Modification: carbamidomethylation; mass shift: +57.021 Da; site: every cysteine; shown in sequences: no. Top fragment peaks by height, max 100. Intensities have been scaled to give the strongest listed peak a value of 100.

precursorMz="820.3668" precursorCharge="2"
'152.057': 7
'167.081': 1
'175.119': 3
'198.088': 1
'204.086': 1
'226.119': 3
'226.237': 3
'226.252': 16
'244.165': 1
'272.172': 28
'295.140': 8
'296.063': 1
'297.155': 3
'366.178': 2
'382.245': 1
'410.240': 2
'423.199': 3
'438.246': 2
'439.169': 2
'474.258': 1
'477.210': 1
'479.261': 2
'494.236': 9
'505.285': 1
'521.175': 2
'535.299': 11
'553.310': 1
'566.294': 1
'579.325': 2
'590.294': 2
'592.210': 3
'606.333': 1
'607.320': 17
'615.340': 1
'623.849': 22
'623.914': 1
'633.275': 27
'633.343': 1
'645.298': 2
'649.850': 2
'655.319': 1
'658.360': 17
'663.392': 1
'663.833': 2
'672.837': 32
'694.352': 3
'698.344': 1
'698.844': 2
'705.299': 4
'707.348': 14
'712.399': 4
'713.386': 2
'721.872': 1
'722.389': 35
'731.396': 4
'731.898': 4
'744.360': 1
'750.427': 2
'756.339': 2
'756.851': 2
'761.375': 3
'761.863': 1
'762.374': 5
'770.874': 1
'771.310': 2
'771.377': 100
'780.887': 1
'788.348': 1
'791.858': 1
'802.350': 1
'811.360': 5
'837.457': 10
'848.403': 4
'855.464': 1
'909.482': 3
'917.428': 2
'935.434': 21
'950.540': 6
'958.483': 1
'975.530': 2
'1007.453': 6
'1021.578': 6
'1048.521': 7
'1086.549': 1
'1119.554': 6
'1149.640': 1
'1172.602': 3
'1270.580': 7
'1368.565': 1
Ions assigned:
m/z 175.119: y1 +R
m/z 272.172: y2 +P
m/z 439.169: y3 +S[+79.9663]
m/z 633.275: y5 +PP
m/z 761.375: y6 +K
m/z 848.403: y7 +S
m/z 935.434: y8 +S
m/z 1048.521: y9 +I
m/z 1119.554: y10 +A
m/z 672.837: y12++ +PQ
m/z 756.339: y13++ +S[+79.9663]
m/z 791.858: y14++ +A
m/z 296.063: b3 +GAS[+79.9663]
m/z 521.175: b5 +PQ
m/z 592.210: b6 +A
m/z 705.299: b7 +I
m/z 1007.453: b10 +SSK
m/z 1368.565: b13 +PPS[+79.9663]
m/z 438.246: y4-H3PO4
m/z 535.299: y5-H3PO4
m/z 663.392: y6-H3PO4
m/z 750.427: y7-H3PO4
m/z 837.457: y8-H3PO4
m/z 917.428: y8-H2O
m/z 950.540: y9-H3PO4
m/z 1021.578: y10-H3PO4
m/z 1149.640: y11-H3PO4
m/z 623.849: y12-H3PO4++
m/z 663.833: y12-H2O++
m/z 707.348: y13-H3PO4++
m/z 198.088: b3-H3PO4
m/z 295.140: b4-H3PO4
m/z 423.199: b5-H3PO4
m/z 494.236: b6-H3PO4
m/z 607.320: b7-H3PO4
m/z 694.352: b8-H3PO4
m/z 909.482: b10-H3PO4
m/z 1270.580: b13-H3PO4
m/z 771.377: precursor-H3PO4++
m/z 811.360: precursor-H2O++
m/z 226.119: internal-PQ
m/z 297.155: internal-PQA
m/z 410.240: internal-PQAI
Proposed peptide: GAS[+79.9663]PQAISSKPPS[+79.9663]PR 0.99
Theoretical neutral mass: 1638.7168 Da; Backbone bonds with an ion: 12 of 14; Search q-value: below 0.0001; Order taken from the database: P4-Q5

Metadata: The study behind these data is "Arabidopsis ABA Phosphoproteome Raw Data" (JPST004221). Species sampled: Arabidopsis thaliana. Recorded for this sample: strain: Col-0; genotype: wild type; material: root; treatment: abscisic acid (ABA); dose: 50 µM; time: 0 min; extract: phosphopeptide enrichment (HAMMOC). Protease for the digest: trypsin. The mass spectrometer used was Q Exactive, with HCD as the fragmentation method.